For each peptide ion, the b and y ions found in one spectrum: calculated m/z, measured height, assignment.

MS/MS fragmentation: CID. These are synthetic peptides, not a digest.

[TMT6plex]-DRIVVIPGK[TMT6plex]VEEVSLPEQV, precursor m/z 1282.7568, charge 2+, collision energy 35
```
> 472.240  12% <y4>
> 501.298  1% <b2>
> 585.324  1% <y5>
> 614.382  3% <b3>
> 672.356  6% <y6>
> 713.451  9% <b4>
> 718.971  16% <b9++>
> 768.505  5% <b10++>
> 771.932  3% <y12++>
> 812.519  25% <b5>
> 820.459  1% <y13++>
> 833.027  31% <b11++>
> 897.548  100% <b12++>
> 900.467  4% <y8>
> 925.603  68% <b6>
> 926.535  19% <y15++>
> 947.082  38% <b13++>
> 990.598  79% <b14++>
> 1022.656  3% <b7>
> 1029.510  13% <y9>
> 1032.611  6% <y17++>
> 1047.140  75% <b15++>
> 1095.667  5% <b16++>
> 1110.662  53% <y18++>
> 1128.578  1% <y10>
> 1160.188  53% <b17++>
> 1224.217  66% <b18++>
> 1436.935  9% <b9>
> 1485.836  1% <y11>
> 1536.004  5% <b10>
> 1542.858  1% <y12>
> 1639.910  56% <y13>
> 1665.046  5% <b11>
> 1752.995  8% <y14>
> 1794.089  8% <b12>
> 1852.063  1% <y15>
> 1893.157  6% <b13>
> 1951.131  1% <y16>
> 1980.189  5% <b14>
```

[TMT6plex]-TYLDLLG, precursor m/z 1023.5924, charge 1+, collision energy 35
```
> 331.218  3% <b1>
> 494.281  9% <b2>
> 607.365  12% <b3>
> 722.392  100% <b4>
> 835.476  75% <b5>
> 948.560  89% <b6>
```

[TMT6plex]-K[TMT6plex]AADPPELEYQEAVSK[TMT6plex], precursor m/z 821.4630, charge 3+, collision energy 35
```
> 329.736  1% <b2++>
> 365.255  2% <b3++>
> 376.276  5% <y1>
> 422.768  100% <b4++>
> 463.308  19% <y2>
> 562.376  11% <y3>
> 584.342  2% <b7++>
> 633.413  12% <y4>
> 640.884  2% <b8++>
> 705.406  13% <b9++>
> 729.502  3% <b3>
> 762.456  9% <y5>
> 786.937  7% <b10++>
> 809.930  9% <y12++>
> 844.529  29% <b4>
> 850.967  6% <b11++>
> 890.514  5% <y6>
> 915.488  18% <b12++>
> 951.006  14% <b13++>
> 1000.541  26% <b14++>
> 1044.057  5% <b15++>
> 1053.578  4% <y7>
> 1182.620  2% <y8>
> 1409.804  1% <b9>
> 1618.853  30% <y12>
```

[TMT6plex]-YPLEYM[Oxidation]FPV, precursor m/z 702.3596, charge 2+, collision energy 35
```
> 215.139  26% <y2>
> 362.207  18% <y3>
> 393.234  13% <b1>
> 490.286  1% <b2>
> 509.243  5% <y4>
> 603.370  13% <b3>
> 672.306  10% <y5>
> 732.413  11% <b4>
> 801.349  3% <y6>
> 895.476  7% <b5>
> 1011.486  16% <y8>
> 1042.512  34% <b6>
> 1189.580  100% <b7>
```

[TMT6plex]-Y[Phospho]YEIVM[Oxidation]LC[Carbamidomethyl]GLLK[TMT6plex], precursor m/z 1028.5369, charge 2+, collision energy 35
```
> 376.276  53% <y1>
> 473.200  17% <b1>
> 489.360  35% <y2>
> 540.311  2% <y7++>
> 589.846  13% <y8++>
> 602.444  10% <y3>
> 636.263  12% <b2>
> 659.465  39% <y4>
> 765.306  45% <b3>
> 792.441  2% <y11++>
> 819.496  47% <y5>
> 878.390  70% <b4>
> 932.580  53% <y6>
> 977.458  100% <b5>
> 1079.615  50% <y7>
> 1124.494  27% <b6>
> 1178.684  36% <y8>
> 1237.578  24% <b7>
> 1291.768  20% <y9>
> 1397.608  13% <b8>
> 1420.811  9% <y10>
> 1454.630  7% <b9>
> 1567.714  22% <b10>
> 1583.874  16% <y11>
> 1680.798  38% <b11>
```

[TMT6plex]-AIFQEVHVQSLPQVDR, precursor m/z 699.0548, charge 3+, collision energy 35
```
> 290.146  2% <y2>
> 301.207  3% <b1>
> 589.817  22% <y10++>
> 614.326  74% <y5>
> 639.352  48% <y11++>
> 641.361  33% <b9++>
> 689.418  9% <b4>
> 727.410  26% <y6>
> 741.419  9% <b11++>
> 814.442  50% <y7>
> 818.461  100% <b5>
> 853.975  7% <b13++>
> 897.979  2% <y15++>
> 903.509  5% <b14++>
> 917.529  86% <b6>
> 942.500  88% <y8>
> 961.023  29% <b15++>
> 1041.569  55% <y9>
> 1054.588  9% <b7>
> 1153.657  3% <b8>
> 1178.628  10% <y10>
> 1481.831  2% <b11>
```

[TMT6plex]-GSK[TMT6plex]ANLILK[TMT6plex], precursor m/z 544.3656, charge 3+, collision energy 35
```
> 188.642  1% <y1++>
> 287.192  2% <b1>
> 301.726  2% <y3++>
> 358.268  2% <y4++>
> 366.244  9% <b3++>
> 374.224  5% <b2>
> 376.276  37% <y1>
> 401.763  25% <b4++>
> 415.289  5% <y5++>
> 450.808  3% <y6++>
> 458.784  79% <b5++>
> 489.360  74% <y2>
> 515.326  100% <b6++>
> 571.869  70% <b7++>
> 602.444  34% <y3>
> 628.411  49% <b8++>
> 629.437  13% <y7++>
> 672.953  15% <y8++>
> 715.528  14% <y4>
> 731.482  3% <b3>
> 802.519  2% <b4>
> 829.571  8% <y5>
> 900.608  4% <y6>
> 916.562  2% <b5>
> 1029.646  3% <b6>
> 1142.730  4% <b7>
> 1255.814  2% <b8>
```

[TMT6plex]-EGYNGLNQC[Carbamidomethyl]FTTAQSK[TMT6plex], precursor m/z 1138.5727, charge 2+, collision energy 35
```
> 359.213  17% <b1>
> 376.276  22% <y1>
> 416.234  10% <b2>
> 463.308  50% <y2>
> 579.298  26% <b3>
> 591.366  45% <y3>
> 650.332  2% <y9++>
> 662.403  53% <y4>
> 693.341  58% <b4>
> 750.362  43% <b5>
> 763.451  60% <y5>
> 763.895  17% <y11++>
> 792.406  1% <y12++>
> 863.446  67% <b6>
> 864.499  91% <y6>
> 959.470  4% <y15++>
> 977.489  75% <b7>
> 1011.567  64% <y7>
> 1105.548  57% <b8>
> 1171.598  65% <y8>
> 1265.578  41% <b9>
> 1299.656  38% <y9>
> 1412.647  34% <b10>
> 1413.699  100% <y10>
> 1513.694  29% <b11>
> 1526.783  18% <y11>
> 1583.805  49% <y12>
> 1614.742  22% <b12>
> 1685.779  24% <b13>
> 1697.848  31% <y13>
> 1813.838  32% <b14>
> 1860.911  4% <y14>
> 1900.870  21% <b15>
> 1917.933  28% <y15>
```